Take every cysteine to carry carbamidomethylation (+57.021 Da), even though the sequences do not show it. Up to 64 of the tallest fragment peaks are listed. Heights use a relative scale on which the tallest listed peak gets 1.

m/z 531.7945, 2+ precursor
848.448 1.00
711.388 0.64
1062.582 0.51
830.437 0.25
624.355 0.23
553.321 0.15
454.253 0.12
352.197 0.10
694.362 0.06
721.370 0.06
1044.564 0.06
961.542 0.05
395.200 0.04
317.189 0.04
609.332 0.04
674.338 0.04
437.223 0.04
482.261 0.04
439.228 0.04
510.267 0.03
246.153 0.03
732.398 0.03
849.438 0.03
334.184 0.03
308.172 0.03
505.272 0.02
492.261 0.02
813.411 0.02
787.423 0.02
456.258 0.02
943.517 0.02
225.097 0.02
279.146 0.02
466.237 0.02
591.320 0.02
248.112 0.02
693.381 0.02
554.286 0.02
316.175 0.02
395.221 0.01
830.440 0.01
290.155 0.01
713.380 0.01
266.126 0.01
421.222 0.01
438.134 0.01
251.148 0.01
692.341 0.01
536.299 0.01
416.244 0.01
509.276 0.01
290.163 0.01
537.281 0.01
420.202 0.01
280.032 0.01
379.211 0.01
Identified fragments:
| m/z | ion |
|---|---|
| 246.153 | y2 +AR |
| 317.189 | y3 +A |
| 454.253 | y4 +H |
| 553.321 | y5 +V |
| 624.355 | y6 +A |
| 711.388 | y7 +S |
| 848.448 | y8 +H |
| 961.542 | y9 +I |
| 352.197 | b3 +TIH |
| 439.228 | b4 +S |
| 510.267 | b5 +A |
| 609.332 | b6 +V |
| 437.223 | y4-NH3 |
| 536.299 | y5-NH3 |
| 693.381 | y7-H2O |
| 694.362 | y7-NH3 |
| 830.437 | y8-H2O |
| 943.517 | y9-H2O |
| 334.184 | b3-H2O |
| 421.222 | b4-H2O |
| 492.261 | b5-H2O |
| 591.320 | b6-H2O |
| 1062.582 | precursor |
| 225.097 | internal HS |
| 251.148 | internal IH |
| 308.172 | internal AVH |
| 395.200 | internal HSAV |
Leading candidate: TIHSAVHAAR
Confidence in the match: very high, 99%
PTMs: none
Molecular formula: C45H75N17O13
Theoretical neutral mass: 1061.5730 Da
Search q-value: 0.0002
Taxon: Caulobacter vibrioides
Precursor neutral mass: 1061.574 Da
Termini: one end was not made by the enzyme

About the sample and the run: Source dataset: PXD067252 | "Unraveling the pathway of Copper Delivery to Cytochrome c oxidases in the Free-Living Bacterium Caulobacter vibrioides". Sample source (organism): Caulobacter vibrioides NA1000. Experimental condition: strain: NA1000; material: whole cells. The proteins underwent trypsin digestion. The instrument in this experiment was timsTOF Pro.